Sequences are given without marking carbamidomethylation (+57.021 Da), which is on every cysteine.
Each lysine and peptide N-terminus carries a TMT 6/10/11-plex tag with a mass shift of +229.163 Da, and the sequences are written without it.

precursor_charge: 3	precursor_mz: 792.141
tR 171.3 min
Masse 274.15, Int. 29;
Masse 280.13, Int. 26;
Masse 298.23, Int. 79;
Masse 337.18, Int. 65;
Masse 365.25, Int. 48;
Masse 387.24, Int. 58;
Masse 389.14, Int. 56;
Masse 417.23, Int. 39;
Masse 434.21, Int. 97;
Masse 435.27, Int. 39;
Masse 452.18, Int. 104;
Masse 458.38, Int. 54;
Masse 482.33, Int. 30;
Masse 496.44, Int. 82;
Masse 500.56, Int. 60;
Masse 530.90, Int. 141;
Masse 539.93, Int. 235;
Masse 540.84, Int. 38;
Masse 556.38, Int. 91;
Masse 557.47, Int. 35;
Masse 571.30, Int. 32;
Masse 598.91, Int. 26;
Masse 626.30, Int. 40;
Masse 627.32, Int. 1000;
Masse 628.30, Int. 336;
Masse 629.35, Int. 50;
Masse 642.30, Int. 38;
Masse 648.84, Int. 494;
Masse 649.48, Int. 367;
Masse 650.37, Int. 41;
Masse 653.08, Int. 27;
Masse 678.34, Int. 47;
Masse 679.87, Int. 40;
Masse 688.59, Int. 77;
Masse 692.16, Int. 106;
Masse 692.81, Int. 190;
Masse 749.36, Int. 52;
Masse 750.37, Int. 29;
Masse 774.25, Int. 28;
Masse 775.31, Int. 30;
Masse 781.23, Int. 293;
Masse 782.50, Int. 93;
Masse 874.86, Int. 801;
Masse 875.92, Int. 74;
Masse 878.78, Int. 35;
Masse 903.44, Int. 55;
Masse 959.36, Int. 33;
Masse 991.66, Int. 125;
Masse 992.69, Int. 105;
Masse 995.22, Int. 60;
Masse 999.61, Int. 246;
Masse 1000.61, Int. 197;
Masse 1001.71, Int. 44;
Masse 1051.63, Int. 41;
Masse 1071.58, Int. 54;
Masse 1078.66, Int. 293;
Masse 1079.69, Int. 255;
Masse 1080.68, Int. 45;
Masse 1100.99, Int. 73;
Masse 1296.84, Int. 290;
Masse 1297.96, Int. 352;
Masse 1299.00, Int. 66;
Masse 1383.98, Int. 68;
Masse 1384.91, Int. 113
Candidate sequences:
* ALAAAPGPISPEAPLFALALVR (99%)
Calculated monoisotopic mass: 2373.3987 Da
Matched intensity: 62%
From protein: E3 ubiquitin-protein ligase listerin (PAPYR_2249, A0ABQ8UU07)
Residues: 1067-1088
Species: Paratrimastix pyriformis
Measured neutral mass: 2373.401 Da
Cleavage: one end was not made by the enzyme
Annotated peaks:
274.15: y2
387.24: y3
452.18: y8²⁺
458.38: y4
496.44: b9²⁺
539.93: b10²⁺
556.38: b4
557.47: b4 13C
571.30: y5
627.32: b5
628.30: b5 13C
642.30: y6
648.84: y12²⁺
653.08: b12²⁺
688.59: b13²⁺
692.81: y13²⁺
874.86: y17²⁺
991.66: b9
999.61: y9
1000.61: y9 13C
1078.66: b10
1079.69: b10 13C
1296.84: y12

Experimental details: The sample material stems from Paratrimastix pyriformis. Sample details: material: cells; tmt channels: differential centrifugation subcellular fractions (LOPIT). For digestion, trypsin was used. MS2 spectra: CID, acquired on Orbitrap Fusion. Expect fragment mass errors of up to 0.5 m/z.